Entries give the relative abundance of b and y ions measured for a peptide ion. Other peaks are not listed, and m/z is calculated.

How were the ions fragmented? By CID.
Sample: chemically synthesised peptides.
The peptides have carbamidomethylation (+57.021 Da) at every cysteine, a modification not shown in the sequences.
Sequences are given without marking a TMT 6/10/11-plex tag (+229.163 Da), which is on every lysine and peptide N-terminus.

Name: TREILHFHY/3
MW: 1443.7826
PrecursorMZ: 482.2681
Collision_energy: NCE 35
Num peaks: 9
182.08 8 y1
319.14 17 y2
365.23 2 b4(2+)
421.77 100 b5(2+)
466.21 10 y3
490.30 44 b6(2+)
563.83 83 b7(2+)
632.36 38 b8(2+)
842.53 2 b5

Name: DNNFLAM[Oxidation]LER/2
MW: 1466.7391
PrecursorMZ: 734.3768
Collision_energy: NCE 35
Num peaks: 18
304.16 7 y2
345.20 89 b1
417.25 15 y3
459.24 44 b2
505.26 22 y8(2+)
564.28 9 y4
573.28 31 b3
635.32 16 y5
720.35 73 b4
748.40 16 y6
833.44 73 b5
895.47 11 y7
904.47 82 b6
1009.51 13 y8
1051.51 33 b7
1123.56 69 y9
1164.59 18 b8
1293.63 100 b9

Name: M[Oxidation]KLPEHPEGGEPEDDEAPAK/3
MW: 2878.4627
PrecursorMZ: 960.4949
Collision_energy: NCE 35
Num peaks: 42
372.73 2 y5(2+)
376.28 17 y1
377.21 2 b1
424.28 5 b3(2+)
430.24 2 y6(2+)
447.31 7 y2
472.80 5 b4(2+)
537.33 7 b5(2+)
544.37 57 y3
552.27 5 y8(2+)
600.80 10 y9(2+)
605.85 29 b6(2+)
615.40 24 y4
718.90 36 b8(2+)
734.46 7 b2
744.45 40 y5
747.41 10 b9(2+)
775.92 19 b10(2+)
835.39 76 y14(2+)
840.45 100 b11(2+)
847.55 45 b3
859.47 52 y6
888.97 2 b12(2+)
903.92 17 y15(2+)
944.60 7 b4
974.50 14 y7
1011.01 33 b14(2+)
1016.97 17 y17(2+)
1068.52 43 b15(2+)
1073.64 14 b5
1103.54 7 y8
1133.04 14 b16(2+)
1168.56 26 b17(2+)
1200.59 74 y9
1210.70 40 b6
1252.60 12 b19(2+)
1329.64 17 y10
1386.66 7 y11
1443.68 19 y12
1572.72 5 y13
1669.78 12 y14
1679.88 2 b11

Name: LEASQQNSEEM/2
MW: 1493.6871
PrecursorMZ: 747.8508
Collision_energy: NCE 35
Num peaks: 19
279.10 24 y2
343.25 16 b1
408.14 8 y3
472.30 32 b2
495.18 16 y4
543.33 55 b3
609.22 79 y5
630.37 32 b4
737.28 32 y6
758.42 61 b5
865.34 18 y7
886.48 74 b6
952.37 29 y8
1000.53 66 b7
1023.40 16 y9
1087.56 45 b8
1152.45 8 y10
1216.60 100 b9
1345.64 3 b10

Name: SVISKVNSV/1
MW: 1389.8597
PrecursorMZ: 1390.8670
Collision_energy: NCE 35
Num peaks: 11
416.27 4 b2
529.35 11 b3
616.39 6 b4
775.49 10 y5
862.52 31 y6
973.64 93 b5
975.60 21 y7
1072.71 100 b6
1074.67 14 y8
1186.76 80 b7
1273.79 48 b8

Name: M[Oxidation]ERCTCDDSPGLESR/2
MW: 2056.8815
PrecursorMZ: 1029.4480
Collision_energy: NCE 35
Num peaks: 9
391.19 10 y3
658.35 5 y6
745.38 100 y7
860.41 38 y8
975.44 38 y9
1135.47 5 y10
1198.49 29 b7
1313.51 62 b8
1796.75 5 b13

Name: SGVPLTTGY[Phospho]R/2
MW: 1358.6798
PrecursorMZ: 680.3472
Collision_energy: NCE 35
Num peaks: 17
317.20 5 b1
374.22 27 b2
418.15 1 y2
444.20 2 y7(2+)
473.29 81 b3
475.17 5 y3
570.34 4 b4
576.22 8 y4
683.43 2 b5
784.48 11 b6
790.35 5 y6
885.52 5 b7
887.40 100 y7
942.55 4 b8
986.47 4 y8
1043.49 10 y9
1185.58 7 b9

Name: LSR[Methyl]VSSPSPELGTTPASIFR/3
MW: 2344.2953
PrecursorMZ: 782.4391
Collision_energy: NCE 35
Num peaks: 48
261.66 4 y4(2+)
300.71 1 b3(2+)
343.25 2 b1
345.70 4 y6(2+)
393.76 2 b5(2+)
396.22 7 y7(2+)
430.29 6 b2
435.27 2 y3
485.80 1 b7(2+)
522.30 79 y4
529.31 4 b8(2+)
531.80 2 y10(2+)
577.84 4 b9(2+)
593.34 7 y5
596.32 4 y11(2+)
600.40 3 b3
642.36 100 b10(2+)
644.85 9 y12(2+)
688.36 8 y13(2+)
690.39 69 y6
698.90 38 b11(2+)
699.47 13 b4
727.41 37 b12(2+)
736.89 8 y14(2+)
777.94 25 b13(2+)
786.50 17 b5
791.44 21 y7
828.46 34 b14(2+)
873.54 5 b6
876.99 2 b15(2+)
892.49 23 y8
912.51 4 b16(2+)
949.51 100 y9
958.52 13 y18(2+)
1002.03 61 y19(2+)
1012.56 12 b18(2+)
1057.62 18 b8
1062.59 29 y10
1086.10 33 b19(2+)
1154.67 3 b9
1191.64 4 y11
1283.72 6 b10
1288.69 9 y12
1375.72 2 y13
1396.80 3 b11
1453.82 2 b12
1472.77 4 y14
1655.92 2 b14

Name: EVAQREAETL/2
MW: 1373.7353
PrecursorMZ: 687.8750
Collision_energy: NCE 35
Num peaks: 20
233.15 3 y2
359.21 21 b1
407.24 12 b5(2+)
458.28 18 b2
459.24 4 y8(2+)
471.76 18 b6(2+)
507.28 10 b7(2+)
529.32 18 b3
562.27 1 y5
571.80 54 b8(2+)
622.33 100 b9(2+)
657.38 31 b4
718.37 4 y6
813.48 1 b5
846.43 4 y7
917.47 18 y8
942.52 1 b6
1013.56 3 b7
1016.54 21 y9
1142.60 4 b8

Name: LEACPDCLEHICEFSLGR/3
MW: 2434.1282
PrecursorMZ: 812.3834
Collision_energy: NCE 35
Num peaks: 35
343.25 12 b1
345.22 4 y3
432.26 6 y4
472.30 12 b2
543.33 12 b3
559.77 29 y9(2+)
579.32 20 y5
624.30 35 y10(2+)
680.84 4 y11(2+)
703.36 57 b4
708.37 16 y6
727.83 96 b10(2+)
760.85 61 y12(2+)
784.38 45 b11(2+)
800.42 12 b5
818.37 2 y13(2+)
864.39 14 b12(2+)
866.89 8 y14(2+)
868.40 100 y7
915.44 49 b6
928.91 24 b13(2+)
946.91 6 y15(2+)
981.48 67 y8
982.43 39 y16(2+)
1002.45 12 b14(2+)
1045.96 8 b15(2+)
1046.95 14 y17(2+)
1075.47 14 b7
1102.50 8 b16(2+)
1118.54 35 y9
1131.02 14 b17(2+)
1188.56 14 b8
1247.58 16 y10
1317.60 43 b9
1360.67 4 y11

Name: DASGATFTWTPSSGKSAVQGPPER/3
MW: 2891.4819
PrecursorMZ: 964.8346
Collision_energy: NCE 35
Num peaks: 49
342.18 1 y6(2+)
345.20 16 b1
401.21 2 y3
416.23 10 b2
498.27 11 y4
503.27 12 b3
555.29 23 y5
560.29 19 b4
631.32 29 b5
649.37 5 y10(2+)
677.89 11 y11(2+)
683.35 17 y6
721.40 9 y12(2+)
732.37 30 b6
764.92 5 y13(2+)
782.42 12 y7
813.44 100 y14(2+)
853.45 12 y8
863.97 29 y15(2+)
879.44 26 b7
940.48 23 y9
977.01 15 b15(2+)
980.49 32 b8
1007.53 14 y17(2+)
1020.53 15 b16(2+)
1056.04 14 b17(2+)
1081.07 10 y18(2+)
1105.58 17 b18(2+)
1131.59 26 y19(2+)
1166.57 19 b9
1169.61 41 b19(2+)
1195.62 24 y21(2+)
1198.12 18 b20(2+)
1239.13 31 y22(2+)
1246.64 1 b21(2+)
1267.62 30 b10
1274.65 42 y23(2+)
1295.17 1 b22(2+)
1297.74 4 y10
1354.76 11 y11
1359.69 37 b23(2+)
1441.80 7 y12
1451.70 8 b12
1528.83 6 y13
1538.73 1 b13
1595.75 1 b14
1625.88 56 y14
1726.93 10 y15
1913.01 3 y16